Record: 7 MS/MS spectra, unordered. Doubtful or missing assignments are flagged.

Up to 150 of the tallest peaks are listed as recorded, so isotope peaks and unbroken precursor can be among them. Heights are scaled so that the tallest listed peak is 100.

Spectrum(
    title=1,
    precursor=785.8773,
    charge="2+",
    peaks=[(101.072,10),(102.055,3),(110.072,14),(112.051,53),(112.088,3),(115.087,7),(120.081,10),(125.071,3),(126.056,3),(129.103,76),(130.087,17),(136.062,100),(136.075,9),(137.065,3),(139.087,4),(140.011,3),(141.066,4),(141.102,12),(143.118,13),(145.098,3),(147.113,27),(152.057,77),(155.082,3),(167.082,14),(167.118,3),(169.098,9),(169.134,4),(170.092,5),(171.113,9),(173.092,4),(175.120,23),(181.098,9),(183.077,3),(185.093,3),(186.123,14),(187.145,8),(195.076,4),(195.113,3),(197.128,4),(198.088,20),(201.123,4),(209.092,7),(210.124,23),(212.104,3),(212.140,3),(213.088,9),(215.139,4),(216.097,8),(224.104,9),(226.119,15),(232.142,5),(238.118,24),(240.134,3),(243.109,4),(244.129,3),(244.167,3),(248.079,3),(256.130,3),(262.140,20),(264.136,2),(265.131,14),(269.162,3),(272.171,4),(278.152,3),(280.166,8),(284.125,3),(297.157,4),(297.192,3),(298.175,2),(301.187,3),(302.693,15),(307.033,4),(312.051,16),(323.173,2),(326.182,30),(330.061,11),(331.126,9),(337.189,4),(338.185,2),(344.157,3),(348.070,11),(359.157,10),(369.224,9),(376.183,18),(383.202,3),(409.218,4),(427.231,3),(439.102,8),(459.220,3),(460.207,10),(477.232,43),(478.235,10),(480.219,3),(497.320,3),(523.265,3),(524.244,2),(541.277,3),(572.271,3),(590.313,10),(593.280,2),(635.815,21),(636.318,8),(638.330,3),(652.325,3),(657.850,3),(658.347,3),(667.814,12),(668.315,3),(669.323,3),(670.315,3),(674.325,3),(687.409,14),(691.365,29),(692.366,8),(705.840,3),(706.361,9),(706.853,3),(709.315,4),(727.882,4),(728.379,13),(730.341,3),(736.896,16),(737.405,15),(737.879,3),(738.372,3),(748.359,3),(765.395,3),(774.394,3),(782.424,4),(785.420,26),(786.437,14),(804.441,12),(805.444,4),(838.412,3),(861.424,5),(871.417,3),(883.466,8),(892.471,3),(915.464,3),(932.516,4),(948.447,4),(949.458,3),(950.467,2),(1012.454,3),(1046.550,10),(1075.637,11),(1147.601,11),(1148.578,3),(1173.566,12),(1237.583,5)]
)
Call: GT(ph)GKTNQITITNDK - 0.85; or GTGKT(ph)NQITITNDK - 0.10
The doubt is over which residue is modified.
Calculated monoisotopic mass: 1569.7400 Da
Explained intensity: 32%
Order not fixed by the main ion series: G1-K4
Identified fragments (first sequence):
m/z 101.072: Q immonium
m/z 129.103: y(1)-H2O
m/z 130.087: y(1)-NH3
m/z 141.066: b(2)-H3PO4
m/z 147.113: y(1)
m/z 198.088: b(3)-H3PO4
m/z 244.129: y(2)-H2O
m/z 262.140: y(2)
m/z 326.182: b(4)-H3PO4
m/z 331.126: internal TND
m/z 344.157: internal TNQ
m/z 359.157: y(3)-NH3
m/z 376.183: y(3)
m/z 427.231: b(5)-H3PO4
m/z 459.220: y(4)-H2O
m/z 460.207: y(4)-NH3
m/z 477.232: y(4)
m/z 478.235: y(4) isotope
m/z 541.277: b(6)-H3PO4
m/z 590.313: y(5)
m/z 657.850: y(12)-H2O(2+)
m/z 658.347: y(12)-NH3(2+)
m/z 691.365: y(6)
m/z 692.366: y(6) isotope
m/z 736.896: prec-H3PO4(2+)
m/z 748.359: y(13)-H2O(2+)
m/z 782.424: b(8)-H3PO4
m/z 804.441: y(7)
m/z 805.444: y(7) isotope
m/z 883.466: b(9)-H3PO4
m/z 932.516: y(8)
m/z 1046.550: y(9)
m/z 1147.601: y(10)

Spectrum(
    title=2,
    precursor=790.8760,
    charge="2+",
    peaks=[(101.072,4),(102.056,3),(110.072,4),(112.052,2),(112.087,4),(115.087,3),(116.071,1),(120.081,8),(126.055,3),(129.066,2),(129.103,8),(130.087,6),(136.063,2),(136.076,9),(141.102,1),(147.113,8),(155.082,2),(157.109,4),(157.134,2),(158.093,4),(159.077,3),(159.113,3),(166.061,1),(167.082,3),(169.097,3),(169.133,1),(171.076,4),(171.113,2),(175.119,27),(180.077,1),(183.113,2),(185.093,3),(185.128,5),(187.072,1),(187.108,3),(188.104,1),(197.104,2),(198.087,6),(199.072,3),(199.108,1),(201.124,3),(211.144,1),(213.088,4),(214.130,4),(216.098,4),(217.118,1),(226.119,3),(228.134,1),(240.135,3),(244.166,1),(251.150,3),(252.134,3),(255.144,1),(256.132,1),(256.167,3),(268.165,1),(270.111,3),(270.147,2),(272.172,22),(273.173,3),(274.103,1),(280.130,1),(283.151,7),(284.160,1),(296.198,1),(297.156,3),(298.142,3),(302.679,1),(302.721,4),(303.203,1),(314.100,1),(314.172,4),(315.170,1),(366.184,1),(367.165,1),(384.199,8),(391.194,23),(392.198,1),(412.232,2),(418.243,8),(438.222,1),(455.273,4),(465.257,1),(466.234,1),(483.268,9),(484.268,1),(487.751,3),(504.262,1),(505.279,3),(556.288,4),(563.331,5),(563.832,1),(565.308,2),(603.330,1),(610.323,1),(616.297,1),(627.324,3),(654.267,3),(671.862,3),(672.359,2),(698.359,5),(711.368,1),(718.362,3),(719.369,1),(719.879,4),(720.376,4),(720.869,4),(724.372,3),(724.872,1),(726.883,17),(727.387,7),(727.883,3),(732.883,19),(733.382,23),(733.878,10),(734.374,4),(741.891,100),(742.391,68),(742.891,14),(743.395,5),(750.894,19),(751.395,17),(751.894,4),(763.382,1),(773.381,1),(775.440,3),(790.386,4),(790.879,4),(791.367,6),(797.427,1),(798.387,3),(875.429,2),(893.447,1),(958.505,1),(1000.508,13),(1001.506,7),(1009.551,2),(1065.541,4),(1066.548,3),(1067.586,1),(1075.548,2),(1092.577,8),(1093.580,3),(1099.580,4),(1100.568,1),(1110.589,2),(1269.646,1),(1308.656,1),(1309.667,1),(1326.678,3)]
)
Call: RGS(ph)TVPLGNLDSER - 0.75; or RGST(ph)VPLGNLDSER - 0.25
The doubt is over which residue is modified.
Identified fragments (first sequence):
m/z 102.056: E immonium
m/z 112.087: R-NH3 immonium
m/z 157.109: y(1)-H2O
m/z 158.093: y(1)-NH3
m/z 175.119: y(1)
m/z 197.104: b(2)-NH3
m/z 214.130: b(2)
m/z 268.165: internal PLG
m/z 283.151: b(3)-H3PO4
m/z 384.199: b(4)-H3PO4
m/z 391.194: y(3)
m/z 392.198: y(3) isotope
m/z 483.268: b(5)-H3PO4
m/z 484.268: b(5)-H3PO4 isotope
m/z 610.323: internal PLGNLD
m/z 741.891: prec-H3PO4(2+)
m/z 742.391: prec-H3PO4(2+) isotope
m/z 742.891: prec-H3PO4(2+) 2nd isotope
m/z 743.395: prec-H3PO4(2+) 3rd isotope
m/z 790.879: prec(2+)
m/z 1000.508: y(9)
m/z 1001.506: y(9) isotope
m/z 1092.577: b(11)-H3PO4
m/z 1093.580: b(11)-H3PO4 isotope
m/z 1099.580: y(10)
m/z 1269.646: y(12)-H3PO4
m/z 1308.656: b(13)-H3PO4
m/z 1309.667: b(13)-H3PO4 isotope
m/z 1326.678: y(13)-H3PO4

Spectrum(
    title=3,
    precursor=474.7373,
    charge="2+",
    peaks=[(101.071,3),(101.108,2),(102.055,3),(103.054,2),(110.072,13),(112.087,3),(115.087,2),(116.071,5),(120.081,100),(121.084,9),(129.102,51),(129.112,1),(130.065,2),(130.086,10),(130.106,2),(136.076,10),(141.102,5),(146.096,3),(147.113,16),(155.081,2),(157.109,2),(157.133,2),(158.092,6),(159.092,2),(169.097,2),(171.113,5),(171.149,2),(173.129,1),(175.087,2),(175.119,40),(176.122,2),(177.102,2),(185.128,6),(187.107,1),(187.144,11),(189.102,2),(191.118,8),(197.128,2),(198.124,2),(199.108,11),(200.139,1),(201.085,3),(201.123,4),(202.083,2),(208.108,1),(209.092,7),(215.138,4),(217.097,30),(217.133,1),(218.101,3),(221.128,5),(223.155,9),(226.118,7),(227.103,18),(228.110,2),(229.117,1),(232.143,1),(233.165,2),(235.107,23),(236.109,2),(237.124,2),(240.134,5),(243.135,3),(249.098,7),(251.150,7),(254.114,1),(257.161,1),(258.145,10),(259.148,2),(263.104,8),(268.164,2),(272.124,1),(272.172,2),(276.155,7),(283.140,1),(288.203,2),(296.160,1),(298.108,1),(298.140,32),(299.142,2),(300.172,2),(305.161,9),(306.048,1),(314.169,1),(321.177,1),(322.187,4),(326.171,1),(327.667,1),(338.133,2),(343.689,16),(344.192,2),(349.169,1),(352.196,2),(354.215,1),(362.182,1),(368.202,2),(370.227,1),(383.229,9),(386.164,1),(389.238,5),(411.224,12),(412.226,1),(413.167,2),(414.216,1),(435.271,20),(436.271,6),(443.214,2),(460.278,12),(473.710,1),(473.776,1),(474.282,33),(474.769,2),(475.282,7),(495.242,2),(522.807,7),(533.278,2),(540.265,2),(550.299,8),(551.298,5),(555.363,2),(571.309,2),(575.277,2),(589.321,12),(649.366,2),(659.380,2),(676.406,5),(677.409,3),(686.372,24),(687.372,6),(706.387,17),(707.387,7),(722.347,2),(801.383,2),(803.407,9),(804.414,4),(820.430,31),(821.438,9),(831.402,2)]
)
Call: FDPEAIEK - 0.99
Calculated monoisotopic mass: 947.4600 Da
Explained intensity: 41%
Order not fixed by the main ion series: F1-D2
Identified fragments:
m/z 101.108: K immonium
m/z 102.055: E immonium
m/z 120.081: F immonium
m/z 121.084: F immonium isotope
m/z 129.102: y(1)-H2O
m/z 130.086: y(1)-NH3
m/z 147.113: y(1)
m/z 235.107: a(2)
m/z 236.109: a(2) isotope
m/z 258.145: y(2)-H2O
m/z 259.148: y(2)-H2O isotope
m/z 263.104: b(2)
m/z 276.155: y(2)
m/z 296.160: internal EAI-H2O
m/z 298.140: internal PEA
m/z 299.142: internal PEA isotope
m/z 314.169: internal EAI
m/z 343.689: y(6)(2+)
m/z 344.192: y(6)(2+) isotope
m/z 389.238: y(3)
m/z 411.224: internal PEAI
m/z 412.226: internal PEAI isotope
m/z 413.167: internal DPEA
m/z 443.214: internal EAIE
m/z 460.278: y(4)
m/z 540.265: internal PEAIE
m/z 571.309: y(5)-H2O
m/z 589.321: y(5)
m/z 686.372: y(6)
m/z 687.372: y(6) isotope

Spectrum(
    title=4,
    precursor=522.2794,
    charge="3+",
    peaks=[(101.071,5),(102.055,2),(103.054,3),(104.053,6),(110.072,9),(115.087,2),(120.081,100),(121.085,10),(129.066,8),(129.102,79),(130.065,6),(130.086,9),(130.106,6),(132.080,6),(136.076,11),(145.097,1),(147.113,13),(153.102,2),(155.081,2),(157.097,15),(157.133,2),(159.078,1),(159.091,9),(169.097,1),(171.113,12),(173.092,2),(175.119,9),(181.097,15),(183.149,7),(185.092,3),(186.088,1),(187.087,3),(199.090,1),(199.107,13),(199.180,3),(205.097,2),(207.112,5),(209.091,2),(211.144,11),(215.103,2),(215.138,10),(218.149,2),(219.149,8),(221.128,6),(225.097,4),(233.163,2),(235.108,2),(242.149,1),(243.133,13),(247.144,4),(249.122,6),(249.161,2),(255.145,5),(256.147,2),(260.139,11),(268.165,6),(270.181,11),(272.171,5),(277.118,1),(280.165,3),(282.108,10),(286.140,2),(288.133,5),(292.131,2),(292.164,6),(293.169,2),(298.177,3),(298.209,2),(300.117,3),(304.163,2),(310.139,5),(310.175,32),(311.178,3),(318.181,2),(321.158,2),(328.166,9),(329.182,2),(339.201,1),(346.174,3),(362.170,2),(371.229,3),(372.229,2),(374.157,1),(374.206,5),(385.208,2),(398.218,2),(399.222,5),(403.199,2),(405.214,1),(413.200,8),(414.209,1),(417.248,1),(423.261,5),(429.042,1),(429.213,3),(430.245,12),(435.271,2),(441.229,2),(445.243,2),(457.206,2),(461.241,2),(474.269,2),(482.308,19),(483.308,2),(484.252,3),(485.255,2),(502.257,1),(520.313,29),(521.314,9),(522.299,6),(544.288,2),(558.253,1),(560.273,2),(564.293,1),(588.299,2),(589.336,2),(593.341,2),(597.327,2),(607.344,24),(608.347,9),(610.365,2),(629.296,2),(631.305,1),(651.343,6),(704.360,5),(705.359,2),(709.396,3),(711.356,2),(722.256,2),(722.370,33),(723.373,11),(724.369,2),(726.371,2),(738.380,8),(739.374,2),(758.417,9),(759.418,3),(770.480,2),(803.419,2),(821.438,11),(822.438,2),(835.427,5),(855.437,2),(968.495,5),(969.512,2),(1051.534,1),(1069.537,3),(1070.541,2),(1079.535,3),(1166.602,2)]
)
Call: GVIEPTFVDSPLYK - 0.99
Calculated monoisotopic mass: 1563.8185 Da
Explained intensity: 68%
Order not fixed by the main ion series: G1-V2, P5-T6
Identified fragments:
m/z 102.055: E immonium
m/z 120.081: F immonium
m/z 121.085: F immonium isotope
m/z 129.102: a(2)
m/z 130.086: y(1)-NH3
m/z 130.106: a(2) isotope
m/z 136.076: Y immonium
m/z 147.113: y(1)
m/z 157.097: b(2)
m/z 171.113: internal PT-CO
m/z 181.097: internal PT-H2O
m/z 183.149: internal PL-CO
m/z 185.092: internal SP
m/z 199.107: internal PT
m/z 211.144: internal PL
m/z 215.103: internal VD
m/z 215.138: internal IE-CO
m/z 219.149: internal FV-CO
m/z 221.128: internal TF-CO
m/z 243.133: internal IE
m/z 247.144: internal FV
m/z 249.122: internal TF
m/z 270.181: b(3)
m/z 280.165: internal SPL-H2O
m/z 282.108: internal DSP-H2O
m/z 292.164: y(2)-H2O
m/z 293.169: y(2)-H2O isotope
m/z 298.177: internal SPL
m/z 300.117: internal DSP
m/z 310.175: y(2)
m/z 311.178: y(2) isotope
m/z 328.166: internal PTF-H2O
m/z 346.174: internal PTF
m/z 362.170: internal FVD
m/z 371.229: a(4)
m/z 374.206: internal PLY
m/z 399.222: b(4)
m/z 413.200: internal DSPL
m/z 423.261: y(3)
m/z 445.243: internal PTFV
m/z 461.241: internal SPLY
m/z 520.313: y(4)
m/z 521.314: y(4) isotope
m/z 560.273: internal PTFVD
m/z 589.336: y(5)-H2O
m/z 597.327: b(6)
m/z 607.344: y(5)
m/z 608.347: y(5) isotope
m/z 704.360: y(6)-H2O
m/z 705.359: y(6)-H2O isotope
m/z 722.370: y(6)
m/z 723.373: y(6) isotope
m/z 726.371: b(7)-H2O
m/z 803.419: y(7)-H2O
m/z 821.438: y(7)
m/z 822.438: y(7) isotope
m/z 968.495: y(8)
m/z 1051.534: y(9)-H2O
m/z 1166.602: y(10)

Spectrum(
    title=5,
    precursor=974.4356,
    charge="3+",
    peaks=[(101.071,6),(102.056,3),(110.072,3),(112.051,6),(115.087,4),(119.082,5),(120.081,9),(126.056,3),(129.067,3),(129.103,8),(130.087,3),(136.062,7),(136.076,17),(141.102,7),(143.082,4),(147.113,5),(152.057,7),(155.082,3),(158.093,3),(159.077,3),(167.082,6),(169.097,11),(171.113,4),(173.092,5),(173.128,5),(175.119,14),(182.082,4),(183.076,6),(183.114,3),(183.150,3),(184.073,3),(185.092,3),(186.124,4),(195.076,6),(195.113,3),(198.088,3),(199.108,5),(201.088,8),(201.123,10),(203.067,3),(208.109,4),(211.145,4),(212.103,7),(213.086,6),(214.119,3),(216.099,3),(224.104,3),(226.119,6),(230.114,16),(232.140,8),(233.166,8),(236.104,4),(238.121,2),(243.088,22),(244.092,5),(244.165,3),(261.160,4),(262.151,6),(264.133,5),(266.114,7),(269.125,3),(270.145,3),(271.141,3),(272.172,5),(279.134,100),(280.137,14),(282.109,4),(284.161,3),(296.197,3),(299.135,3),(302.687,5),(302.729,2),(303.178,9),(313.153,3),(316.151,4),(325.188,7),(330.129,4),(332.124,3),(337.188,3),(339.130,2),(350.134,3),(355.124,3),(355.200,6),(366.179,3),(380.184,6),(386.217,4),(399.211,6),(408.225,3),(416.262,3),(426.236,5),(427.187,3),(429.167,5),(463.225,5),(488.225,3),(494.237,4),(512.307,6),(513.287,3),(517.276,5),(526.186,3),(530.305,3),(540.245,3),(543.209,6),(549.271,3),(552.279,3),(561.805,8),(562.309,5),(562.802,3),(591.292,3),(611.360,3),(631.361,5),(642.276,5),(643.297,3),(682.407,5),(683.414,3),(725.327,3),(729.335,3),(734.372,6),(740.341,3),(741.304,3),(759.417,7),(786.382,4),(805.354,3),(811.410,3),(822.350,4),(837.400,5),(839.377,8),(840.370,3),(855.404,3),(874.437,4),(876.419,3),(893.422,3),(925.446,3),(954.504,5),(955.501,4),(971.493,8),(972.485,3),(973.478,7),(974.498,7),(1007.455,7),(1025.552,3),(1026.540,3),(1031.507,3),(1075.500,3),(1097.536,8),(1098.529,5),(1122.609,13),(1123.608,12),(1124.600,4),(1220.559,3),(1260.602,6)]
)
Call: ISITAASDYPDTDNVYGS(ph)PDQTNLAGR - 0.85
Calculated monoisotopic mass: 2920.2764 Da
Explained intensity: 15%
Order not fixed by the main ion series: I1-S2, I3-N14, V15-S18
Identified fragments:
m/z 101.071: Q immonium
m/z 136.076: Y immonium
m/z 158.093: y(1)-NH3
m/z 173.128: a(2)
m/z 175.119: y(1)
m/z 183.114: b(2)-H2O
m/z 201.123: b(2)
m/z 232.140: y(2)
m/z 296.197: b(3)-H2O
m/z 303.178: y(3)
m/z 416.262: y(4)
m/z 530.305: y(5)
m/z 549.271: y(11)-H3PO4(2+)
m/z 631.361: y(6)
m/z 729.335: y(13)(2+)
m/z 759.417: y(7)
m/z 874.437: y(8)
m/z 971.493: y(9)
m/z 1097.536: y(11)-H3PO4
m/z 1260.602: y(12)-H3PO4

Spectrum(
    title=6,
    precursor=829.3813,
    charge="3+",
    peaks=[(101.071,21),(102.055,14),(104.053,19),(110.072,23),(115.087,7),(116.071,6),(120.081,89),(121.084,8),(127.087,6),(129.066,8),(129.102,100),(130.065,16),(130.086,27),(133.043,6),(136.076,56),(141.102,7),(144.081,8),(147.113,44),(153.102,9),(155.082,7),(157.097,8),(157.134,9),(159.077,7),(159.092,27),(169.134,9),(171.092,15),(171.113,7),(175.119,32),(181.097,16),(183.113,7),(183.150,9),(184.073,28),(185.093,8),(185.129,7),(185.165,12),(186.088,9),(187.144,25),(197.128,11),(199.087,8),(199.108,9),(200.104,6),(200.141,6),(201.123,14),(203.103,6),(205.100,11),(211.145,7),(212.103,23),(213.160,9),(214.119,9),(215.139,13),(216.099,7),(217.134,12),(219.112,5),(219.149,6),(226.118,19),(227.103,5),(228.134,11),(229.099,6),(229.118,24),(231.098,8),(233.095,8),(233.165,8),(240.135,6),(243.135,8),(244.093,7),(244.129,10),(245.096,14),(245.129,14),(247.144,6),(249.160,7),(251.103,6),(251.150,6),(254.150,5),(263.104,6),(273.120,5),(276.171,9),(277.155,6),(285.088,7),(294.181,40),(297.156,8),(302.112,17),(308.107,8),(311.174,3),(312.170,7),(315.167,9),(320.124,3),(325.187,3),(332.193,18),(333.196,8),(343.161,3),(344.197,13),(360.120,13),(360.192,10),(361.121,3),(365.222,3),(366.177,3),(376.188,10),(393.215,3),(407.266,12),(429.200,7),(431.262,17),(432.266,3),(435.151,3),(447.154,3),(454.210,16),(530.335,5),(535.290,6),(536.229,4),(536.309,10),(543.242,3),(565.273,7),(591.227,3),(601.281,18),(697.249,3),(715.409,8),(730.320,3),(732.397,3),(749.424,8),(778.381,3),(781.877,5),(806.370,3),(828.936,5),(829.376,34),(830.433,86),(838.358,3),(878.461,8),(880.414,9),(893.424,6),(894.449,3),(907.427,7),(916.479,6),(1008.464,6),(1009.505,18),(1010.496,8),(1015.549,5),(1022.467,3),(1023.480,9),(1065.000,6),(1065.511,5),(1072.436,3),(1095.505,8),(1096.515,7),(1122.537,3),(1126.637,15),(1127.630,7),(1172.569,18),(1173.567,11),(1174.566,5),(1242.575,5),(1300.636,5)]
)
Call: GGPM(ox)DSSYLFDKYMENVELFK - 0.90
Calculated monoisotopic mass: 2485.1182 Da
Explained intensity: 35%
Order not fixed by the main ion series: G1-P3, M4-L9, F10-K12, N16-V17
Identified fragments:
m/z 102.055: E immonium
m/z 104.053: M immonium
m/z 120.081: F immonium
m/z 121.084: F immonium isotope
m/z 129.102: y(1)-H2O
m/z 130.086: y(1)-NH3
m/z 136.076: Y immonium
m/z 147.113: y(1)
m/z 212.103: b(3)
m/z 276.171: y(2)-H2O
m/z 277.155: y(2)-NH3
m/z 294.181: y(2)
m/z 343.161: internal ENV
m/z 360.120: internal PM(ox)D
m/z 361.121: internal PM(ox)D isotope
m/z 376.188: internal LFD
m/z 407.266: y(3)
m/z 447.154: internal PM(ox)DS
m/z 536.309: y(4)
m/z 697.249: internal PM(ox)DSSY
m/z 730.320: b(13)-H2O(2+)
m/z 732.397: y(6)-NH3
m/z 749.424: y(6)
m/z 781.877: y(12)(2+)
m/z 829.376: prec(3+)
m/z 878.461: y(7)
m/z 1009.505: y(8)
m/z 1172.569: y(9)
m/z 1173.567: y(9) isotope
m/z 1174.566: y(9) 2nd isotope

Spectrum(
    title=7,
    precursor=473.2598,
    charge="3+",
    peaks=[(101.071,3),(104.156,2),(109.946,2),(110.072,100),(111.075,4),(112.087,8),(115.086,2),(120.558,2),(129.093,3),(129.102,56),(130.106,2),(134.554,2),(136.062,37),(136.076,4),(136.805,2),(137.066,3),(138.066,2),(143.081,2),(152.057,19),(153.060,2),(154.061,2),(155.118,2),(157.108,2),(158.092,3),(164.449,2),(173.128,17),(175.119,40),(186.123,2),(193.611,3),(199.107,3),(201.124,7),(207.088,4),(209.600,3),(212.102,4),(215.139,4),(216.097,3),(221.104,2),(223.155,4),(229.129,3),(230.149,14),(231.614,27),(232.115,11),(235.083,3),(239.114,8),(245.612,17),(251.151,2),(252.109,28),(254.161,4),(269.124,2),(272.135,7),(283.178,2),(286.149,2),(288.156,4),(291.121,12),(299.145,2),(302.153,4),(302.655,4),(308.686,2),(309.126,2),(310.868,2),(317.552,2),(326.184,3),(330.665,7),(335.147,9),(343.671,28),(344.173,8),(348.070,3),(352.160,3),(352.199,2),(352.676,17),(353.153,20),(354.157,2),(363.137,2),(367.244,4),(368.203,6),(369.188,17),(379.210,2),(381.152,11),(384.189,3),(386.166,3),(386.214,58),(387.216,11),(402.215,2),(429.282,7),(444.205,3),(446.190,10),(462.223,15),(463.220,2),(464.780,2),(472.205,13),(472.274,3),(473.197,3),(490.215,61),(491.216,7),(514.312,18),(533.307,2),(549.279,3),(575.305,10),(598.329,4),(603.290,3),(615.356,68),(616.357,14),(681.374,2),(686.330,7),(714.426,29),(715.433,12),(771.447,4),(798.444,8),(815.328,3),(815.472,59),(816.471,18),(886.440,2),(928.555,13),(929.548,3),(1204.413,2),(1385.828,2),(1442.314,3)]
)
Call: HNTHITVTKPNR - 0.99
Calculated monoisotopic mass: 1416.7586 Da
Explained intensity: 70%
Order not fixed by the main ion series: H1-N2, P10-N11
Identified fragments:
m/z 110.072: H immonium
m/z 111.075: H immonium isotope
m/z 112.087: R-NH3 immonium
m/z 157.108: y(1)-H2O
m/z 158.092: y(1)-NH3
m/z 173.128: internal TV-CO
m/z 175.119: y(1)
m/z 193.611: y(3)(2+)
m/z 201.124: internal TV
m/z 212.102: internal PN
m/z 215.139: internal IT
m/z 216.097: internal NT
m/z 221.104: internal TH-H2O
m/z 223.155: internal HI-CO
m/z 230.149: internal TK
m/z 235.083: b(2)-NH3
m/z 239.114: internal TH
m/z 245.612: b(4)(2+)
m/z 251.151: internal HI
m/z 252.109: b(2)
m/z 272.135: y(2)-NH3
m/z 302.153: b(5)(2+)
m/z 335.147: b(3)-H2O
m/z 343.671: b(6)-H2O(2+)
m/z 344.173: b(6)-H2O(2+) isotope
m/z 352.199: internal THI
m/z 352.676: b(6)(2+)
m/z 353.153: b(3)
m/z 354.157: b(3) isotope
m/z 368.203: y(3)-H2O
m/z 369.188: y(3)-NH3
m/z 386.214: y(3)
m/z 387.216: y(3) isotope
m/z 402.215: b(7)(2+)
m/z 462.223: a(4)
m/z 464.780: y(8)(2+)
m/z 490.215: b(4)
m/z 491.216: b(4) isotope
m/z 514.312: y(4)
m/z 533.307: y(9)(2+)
m/z 575.305: a(5)
m/z 598.329: y(5)-NH3
m/z 603.290: b(5)
m/z 615.356: y(5)
m/z 616.357: y(5) isotope
m/z 686.330: b(6)-H2O
m/z 714.426: y(6)
m/z 715.433: y(6) isotope
m/z 798.444: y(7)-NH3
m/z 815.472: y(7)
m/z 816.471: y(7) isotope
m/z 886.440: b(8)-H2O
m/z 928.555: y(8)

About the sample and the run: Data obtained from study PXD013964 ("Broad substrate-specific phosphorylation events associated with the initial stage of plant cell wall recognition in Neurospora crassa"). Organism(s): Neurospora crassa. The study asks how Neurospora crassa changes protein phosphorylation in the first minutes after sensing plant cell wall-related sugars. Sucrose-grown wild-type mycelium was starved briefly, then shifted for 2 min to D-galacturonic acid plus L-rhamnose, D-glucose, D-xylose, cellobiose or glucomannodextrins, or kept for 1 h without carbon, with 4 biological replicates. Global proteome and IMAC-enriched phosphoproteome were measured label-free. Enzyme used for proteolysis: trypsin. Spectra were acquired on Q Exactive.